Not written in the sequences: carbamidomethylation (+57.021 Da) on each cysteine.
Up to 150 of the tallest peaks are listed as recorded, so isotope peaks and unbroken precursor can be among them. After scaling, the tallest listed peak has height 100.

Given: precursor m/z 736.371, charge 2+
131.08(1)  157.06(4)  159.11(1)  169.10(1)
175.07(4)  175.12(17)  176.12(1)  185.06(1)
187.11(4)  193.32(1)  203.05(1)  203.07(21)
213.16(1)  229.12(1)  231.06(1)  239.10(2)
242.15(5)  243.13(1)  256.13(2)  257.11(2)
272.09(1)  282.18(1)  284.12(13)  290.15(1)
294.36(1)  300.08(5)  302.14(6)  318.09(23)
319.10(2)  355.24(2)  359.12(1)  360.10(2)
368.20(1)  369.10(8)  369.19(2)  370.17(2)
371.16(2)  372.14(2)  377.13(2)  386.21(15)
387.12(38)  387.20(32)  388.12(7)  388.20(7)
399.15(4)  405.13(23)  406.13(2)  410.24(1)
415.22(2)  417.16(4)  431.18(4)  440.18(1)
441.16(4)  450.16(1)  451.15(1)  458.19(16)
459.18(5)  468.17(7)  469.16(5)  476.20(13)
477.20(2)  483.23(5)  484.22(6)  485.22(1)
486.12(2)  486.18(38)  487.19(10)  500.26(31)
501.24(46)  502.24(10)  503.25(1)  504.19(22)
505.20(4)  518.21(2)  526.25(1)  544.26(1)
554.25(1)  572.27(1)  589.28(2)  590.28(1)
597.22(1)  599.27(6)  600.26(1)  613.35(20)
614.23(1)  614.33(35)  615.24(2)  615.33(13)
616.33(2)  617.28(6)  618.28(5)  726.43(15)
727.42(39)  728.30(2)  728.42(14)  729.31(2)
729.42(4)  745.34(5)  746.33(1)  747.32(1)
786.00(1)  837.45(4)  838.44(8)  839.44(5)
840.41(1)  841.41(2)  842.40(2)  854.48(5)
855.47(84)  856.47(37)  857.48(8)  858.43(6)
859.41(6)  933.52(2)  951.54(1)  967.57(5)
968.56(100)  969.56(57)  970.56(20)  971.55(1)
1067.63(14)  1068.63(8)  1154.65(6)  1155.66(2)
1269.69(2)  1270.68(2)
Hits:
1. SDDSVIQLLNPN(deam)R | 0.95
2. SDDSVIQLLN(deam)PNR | 0.05
Positional isomers that this scan does not fully resolve.
Formula: C61H102N18O24
Calculated mass: 1470.7314 Da
Share of listed intensity explained: 80%
Bonds covered: 11 of 12
Order not shown by the fragments: S1-D2
Ion assignments (first sequence): 968.56 (y8) | 855.47 (y7) | 969.56 (y8 isotope) | 501.24 (y4) | 727.42 (y6) | 387.12 (b4-H2O) | 486.18 (b5-H2O) | 856.47 (y7 isotope) | 614.33 (y5) | 387.20 (y3) | 318.09 (b3) | 405.13 (b4) | 504.19 (b5) | 203.07 (b2) | 970.56 (y8 2nd isotope) | 175.12 (y1) | 728.42 (y6 isotope) | 1067.63 (y9) | 284.12 (internal-DSV-H2O) | 476.20 (a5) | 615.33 (y5 isotope) | 502.24 (y4 isotope) | 487.19 (b5-H2O isotope) | 857.48 (y7 2nd isotope) | 838.44 (y7-NH3) | 1068.63 (y9 isotope) | 388.20 (y3 isotope) | 388.12 (b4-H2O isotope) | 302.14 (internal-DSV) | 484.22 (y4-NH3) | 858.43 (b8) | 599.27 (b6-H2O) | 617.28 (b6) | 1154.65 (y10) | 242.15 (internal-IQ) | 483.23 (y4-H2O) | 745.34 (b7) | 300.08 (b3-H2O) | 839.44 (y7-NH3 isotope) | 618.28 (b6 isotope) | 505.20 (b5 isotope) | 417.16 (internal-DDSV) | 729.42 (y6 2nd isotope) | 175.07 (a2) | 187.11 (internal-SV) | 1155.66 (y10 isotope) | 319.10 (b3 isotope) | 370.17 (y3-NH3) | 477.20 (a5 isotope) | 415.22 (internal-DSVI) | 589.28 (a6) | 355.24 (internal-IQL) | 1269.69 (y11) | 377.13 (a4) | 406.13 (b4 isotope) | 728.30 (b7-NH3) | 616.33 (y5 2nd isotope) | 840.41 (b8-H2O) | 159.11 (internal-SV-CO) | 485.22 (y4-NH3 isotope) | 290.15 (y2) | 590.28 (a6 isotope) | 503.25 (y4 2nd isotope) | 185.06 (b2-H2O) | 169.10 (internal-SV-H2O) | 231.06 (internal-DD) | 213.16 (internal-VI) | 176.12 (y1 isotope)

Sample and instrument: This sample is of Homo sapiens origin. The protease here was trypsin. MS2 fragmentation method: HCD.